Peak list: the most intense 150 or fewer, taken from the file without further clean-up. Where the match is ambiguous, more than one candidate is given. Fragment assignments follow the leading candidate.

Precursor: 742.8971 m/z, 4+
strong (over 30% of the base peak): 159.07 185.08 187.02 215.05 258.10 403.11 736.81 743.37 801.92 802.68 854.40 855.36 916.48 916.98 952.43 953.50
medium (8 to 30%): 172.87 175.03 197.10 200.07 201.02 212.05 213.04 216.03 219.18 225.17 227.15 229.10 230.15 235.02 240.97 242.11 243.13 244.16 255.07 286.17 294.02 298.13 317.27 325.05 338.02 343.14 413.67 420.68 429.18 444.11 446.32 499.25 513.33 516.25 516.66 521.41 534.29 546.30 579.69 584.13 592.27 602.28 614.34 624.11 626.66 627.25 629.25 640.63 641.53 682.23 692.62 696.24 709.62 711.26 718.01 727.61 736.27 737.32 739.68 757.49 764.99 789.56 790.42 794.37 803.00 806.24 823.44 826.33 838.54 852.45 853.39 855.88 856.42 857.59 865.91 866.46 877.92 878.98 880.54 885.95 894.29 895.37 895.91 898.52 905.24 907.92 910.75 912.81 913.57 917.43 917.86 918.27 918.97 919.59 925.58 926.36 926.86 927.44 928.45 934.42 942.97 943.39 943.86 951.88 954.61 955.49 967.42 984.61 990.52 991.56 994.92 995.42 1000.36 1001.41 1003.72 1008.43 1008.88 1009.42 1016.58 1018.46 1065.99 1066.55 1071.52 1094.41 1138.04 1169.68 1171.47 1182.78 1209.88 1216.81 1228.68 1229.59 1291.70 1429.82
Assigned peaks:
m/z 175.03: y1
m/z 187.02: a2
m/z 197.10: b2-H2O
m/z 215.05: b2
m/z 403.11: y3
m/z 499.25: y4-NH3
m/z 516.25: y4
m/z 627.25: b6-NH3
m/z 757.49: y6
m/z 801.92: y13++
m/z 854.40: b8
m/z 855.36: b8 M+1
m/z 865.91: y14++
m/z 916.48: y15++
m/z 917.43: y7
m/z 919.59: b17++
m/z 952.43: y16++
m/z 953.50: b9
m/z 954.61: b9 M+1
m/z 1066.55: b10
m/z 1228.68: y10
m/z 1229.59: y10 M+1
m/z 1291.70: y22++
Sequences that fit:
- DVDGRTPLVLATQMSRPTIC[Carbamidomethyl]QLLIDR, probability 99%
Mods: carbamidomethylation on C20
Chemical formula: C126H218N38O40S2
Precursor error: -1.4 ppm
Share of listed intensity explained: 26%
Protein: Uveal autoantigen with coiled-coil domains and ankyrin repeats (UACA, Q9BZF9)
Measured neutral mass: 2967.559 Da
Order taken from the database: D1-V2, D3-G4, R5-L8, M14-R16, T18-I19, Q21-L22, I24-D25

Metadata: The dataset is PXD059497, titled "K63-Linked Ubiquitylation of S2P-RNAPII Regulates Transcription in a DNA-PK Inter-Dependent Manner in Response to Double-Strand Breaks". Species of origin: Homo sapiens. Conditions of this sample: strain: U2OS; material: cell lysate immunoprecipitate; treatment: untreated control; antibody: control IgG; extract: immunoprecipitation, on-bead digestion. Proteolysis: trypsin. Fragmentation was carried out by HCD, with Orbitrap Fusion Lumos as the instrument. Fragment masses are of low resolution, good to about 0.5 m/z.